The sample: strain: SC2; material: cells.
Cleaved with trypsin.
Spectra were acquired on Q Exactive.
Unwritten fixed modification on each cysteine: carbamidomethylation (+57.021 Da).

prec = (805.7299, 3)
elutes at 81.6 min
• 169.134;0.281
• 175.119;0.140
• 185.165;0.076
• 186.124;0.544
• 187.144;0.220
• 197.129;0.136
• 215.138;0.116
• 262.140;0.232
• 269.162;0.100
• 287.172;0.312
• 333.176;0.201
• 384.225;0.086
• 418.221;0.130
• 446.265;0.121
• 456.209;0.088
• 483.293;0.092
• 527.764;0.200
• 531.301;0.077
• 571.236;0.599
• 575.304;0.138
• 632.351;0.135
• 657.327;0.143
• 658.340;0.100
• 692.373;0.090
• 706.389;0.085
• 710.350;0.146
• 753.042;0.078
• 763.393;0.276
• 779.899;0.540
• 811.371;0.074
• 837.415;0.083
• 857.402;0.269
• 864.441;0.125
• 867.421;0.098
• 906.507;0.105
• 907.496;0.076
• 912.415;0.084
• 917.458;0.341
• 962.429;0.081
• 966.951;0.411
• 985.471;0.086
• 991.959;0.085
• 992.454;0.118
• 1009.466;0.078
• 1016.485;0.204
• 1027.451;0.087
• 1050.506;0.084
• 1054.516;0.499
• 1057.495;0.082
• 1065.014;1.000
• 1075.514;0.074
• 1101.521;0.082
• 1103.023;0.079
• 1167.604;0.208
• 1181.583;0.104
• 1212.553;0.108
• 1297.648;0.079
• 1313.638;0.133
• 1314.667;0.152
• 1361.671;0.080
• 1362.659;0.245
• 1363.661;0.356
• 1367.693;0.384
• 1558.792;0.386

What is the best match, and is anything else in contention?
* TGKPVGSDDPFFLHLNDELADK 99%

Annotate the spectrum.
169.134,int PV-CO
186.124,int GK
197.129,int PV
262.140,y2
269.162,b3-H2O
287.172,b3
333.176,y3
384.225,b4
446.265,y4
456.209,int PVGSD
483.293,b5
527.764,y9++
571.236,int PVGSDD
575.304,y5
753.042,y20+++
779.899,y13++
837.415,y14++
857.402,b9
917.458,y8
966.951,y17++
985.471,b18++
1016.485,y18++
1054.516,y9
1065.014,y19++
1101.521,b11
1167.604,y10
1297.648,y11-NH3
1314.667,y11
1361.671,b13
1558.792,y13